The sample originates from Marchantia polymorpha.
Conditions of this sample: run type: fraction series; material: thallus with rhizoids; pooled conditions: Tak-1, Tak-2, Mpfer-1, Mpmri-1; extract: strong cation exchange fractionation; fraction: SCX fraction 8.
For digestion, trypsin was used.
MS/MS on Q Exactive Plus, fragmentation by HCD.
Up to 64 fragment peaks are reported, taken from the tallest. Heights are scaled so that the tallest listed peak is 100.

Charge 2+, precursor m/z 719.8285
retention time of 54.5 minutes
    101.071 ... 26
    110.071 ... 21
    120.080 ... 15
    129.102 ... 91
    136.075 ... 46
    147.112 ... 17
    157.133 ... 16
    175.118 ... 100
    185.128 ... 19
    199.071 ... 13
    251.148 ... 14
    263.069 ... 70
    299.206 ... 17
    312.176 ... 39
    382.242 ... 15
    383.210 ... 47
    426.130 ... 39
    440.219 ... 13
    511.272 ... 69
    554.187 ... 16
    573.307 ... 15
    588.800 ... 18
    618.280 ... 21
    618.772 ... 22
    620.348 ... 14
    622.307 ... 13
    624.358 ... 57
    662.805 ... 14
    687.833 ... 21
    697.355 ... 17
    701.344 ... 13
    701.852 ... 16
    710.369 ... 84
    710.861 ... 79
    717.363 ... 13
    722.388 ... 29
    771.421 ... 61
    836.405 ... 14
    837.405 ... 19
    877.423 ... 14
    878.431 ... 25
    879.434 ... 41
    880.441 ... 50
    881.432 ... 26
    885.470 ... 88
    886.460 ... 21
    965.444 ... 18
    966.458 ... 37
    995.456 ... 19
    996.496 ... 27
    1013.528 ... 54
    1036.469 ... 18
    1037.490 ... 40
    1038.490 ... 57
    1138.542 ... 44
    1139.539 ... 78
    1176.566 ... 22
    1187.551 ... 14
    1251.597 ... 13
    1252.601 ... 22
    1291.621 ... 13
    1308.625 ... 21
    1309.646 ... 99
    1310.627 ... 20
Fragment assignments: 175.118 y1, 312.176 y2, 383.210 y3, 511.272 y4, 624.358 y5, 771.421 y6, 885.470 y7, 1013.528 y8, 588.800 y9²⁺, 1291.621 y10, 263.069 b2, 426.130 b3, 554.187 b4, 996.496 y8-NH3, 199.071 b2-CH4SO, 687.833 parent-CH4SO²⁺, 101.071 immonium Q, 110.071 immonium H, 120.080 immonium F, 136.075 immonium Y
Likeliest peptide: M[Oxidation]DYQNFIQAHR - 99%
Elemental formula: C62H91N19O19S
Precursor error: -2.4 ppm
Cleavages seen: 10 of 10
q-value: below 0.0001
Order taken from the database: none